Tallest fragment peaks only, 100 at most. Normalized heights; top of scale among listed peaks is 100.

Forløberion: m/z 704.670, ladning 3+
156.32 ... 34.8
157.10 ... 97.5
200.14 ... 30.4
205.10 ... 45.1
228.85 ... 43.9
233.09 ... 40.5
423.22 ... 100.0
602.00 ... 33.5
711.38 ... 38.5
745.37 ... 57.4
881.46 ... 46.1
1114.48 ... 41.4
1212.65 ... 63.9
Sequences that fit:
* AFIHELSTVDSEC[Carbamidomethyl]SIFEK - 60%
Ions assigned: 423.22: y3, 1114.48: y9, 711.38: b6, 881.46: b8-H2O

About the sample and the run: The sample comes from Caenorhabditis elegans. Sample details: material: whole animals, neuronal proteins labelled by TurboID; genotype: pan-neuronal pkc-1(A160E) gain of function; pan-neuronal TurboID; time: young adult; extract: streptavidin-enriched proteins, total peptides. Digested with trypsin. The spectra come from Q Exactive HF, and fragmentation was by HCD.